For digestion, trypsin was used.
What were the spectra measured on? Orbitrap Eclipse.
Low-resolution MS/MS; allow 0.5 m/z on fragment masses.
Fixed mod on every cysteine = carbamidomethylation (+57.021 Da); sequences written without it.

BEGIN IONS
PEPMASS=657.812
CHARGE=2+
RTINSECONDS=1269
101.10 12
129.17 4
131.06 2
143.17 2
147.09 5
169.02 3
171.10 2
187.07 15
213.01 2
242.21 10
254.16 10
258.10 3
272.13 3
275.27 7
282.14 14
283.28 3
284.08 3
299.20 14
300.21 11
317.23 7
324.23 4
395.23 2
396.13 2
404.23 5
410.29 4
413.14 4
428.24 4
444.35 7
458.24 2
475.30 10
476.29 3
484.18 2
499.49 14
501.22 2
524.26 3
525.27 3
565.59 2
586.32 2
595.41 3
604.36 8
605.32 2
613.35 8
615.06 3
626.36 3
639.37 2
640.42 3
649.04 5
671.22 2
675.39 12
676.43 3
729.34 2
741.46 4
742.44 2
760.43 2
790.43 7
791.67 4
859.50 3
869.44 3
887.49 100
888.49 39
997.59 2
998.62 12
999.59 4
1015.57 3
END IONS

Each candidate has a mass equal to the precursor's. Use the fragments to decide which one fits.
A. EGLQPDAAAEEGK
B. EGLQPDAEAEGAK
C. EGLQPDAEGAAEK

It's B: EGLQPDAEAEGAK.

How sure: confident
Fragment annotation: 129.17 is y1-H2O, 147.09 is y1, 169.02 is b2-H2O, 187.07 is b2, 258.10 is y3-NH3, 272.13 is a3, 275.27 is y3, 282.14 is b3-H2O, 300.21 is b3, 404.23 is y4, 410.29 is b4-H2O, 428.24 is b4, 444.35 is y9++, 458.24 is y5-NH3, 475.30 is y5, 476.29 is y5 isotope, 499.49 is y10-H2O++, 525.27 is b5, 586.32 is y6-H2O, 604.36 is y6, 605.32 is y6 isotope, 640.42 is b6, 649.04 is prec-H2O++, 675.39 is y7, 676.43 is y7 isotope, 790.43 is y8, 869.44 is y9-H2O, 887.49 is y9, 888.49 is y9 isotope, 1015.57 is y10